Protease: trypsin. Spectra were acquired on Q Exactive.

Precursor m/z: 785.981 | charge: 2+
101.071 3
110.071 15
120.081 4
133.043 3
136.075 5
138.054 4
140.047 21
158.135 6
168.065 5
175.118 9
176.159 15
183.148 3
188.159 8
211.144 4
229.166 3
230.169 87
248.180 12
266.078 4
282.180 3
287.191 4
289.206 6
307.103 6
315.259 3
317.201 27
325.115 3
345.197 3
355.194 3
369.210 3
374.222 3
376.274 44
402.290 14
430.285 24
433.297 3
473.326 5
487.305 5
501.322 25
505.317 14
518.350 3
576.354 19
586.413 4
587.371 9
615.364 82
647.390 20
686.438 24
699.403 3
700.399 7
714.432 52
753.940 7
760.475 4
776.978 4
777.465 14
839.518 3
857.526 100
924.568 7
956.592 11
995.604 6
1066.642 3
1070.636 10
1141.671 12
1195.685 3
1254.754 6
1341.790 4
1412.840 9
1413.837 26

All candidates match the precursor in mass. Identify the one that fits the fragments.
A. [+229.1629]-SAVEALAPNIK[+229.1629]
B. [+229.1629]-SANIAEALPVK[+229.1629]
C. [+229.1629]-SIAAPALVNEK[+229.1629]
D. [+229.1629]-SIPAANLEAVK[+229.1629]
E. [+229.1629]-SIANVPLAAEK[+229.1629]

E, which is [+229.1629]-SIANVPLAAEK[+229.1629]. Tally of matched b and y ions: 5 for A, 6 for B, 10 for C, 7 for D and 19 for E.

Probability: 99%
Explained peaks: 183.148 -> int. PL-CO; 211.144 -> int. PL; 230.169 -> tag ion; 282.180 -> int. PLA; 289.206 -> a1; 317.201 -> b1; 376.274 -> y1; 402.290 -> a2; 430.285 -> b2; 473.326 -> a3; 487.305 -> y2-H2O; 501.322 -> b3; 505.317 -> y2; 576.354 -> y3; 587.371 -> a4; 615.364 -> b4; 647.390 -> y4; 686.438 -> a5; 714.432 -> b5; 760.475 -> y5; 776.978 -> prec-H2O^2+; 777.465 -> prec-NH3^2+; 839.518 -> y6-H2O; 857.526 -> y6; 924.568 -> b7; 956.592 -> y7; 995.604 -> b8; 1066.642 -> b9; 1070.636 -> y8; 1141.671 -> y9; 1195.685 -> b10; 1254.754 -> y10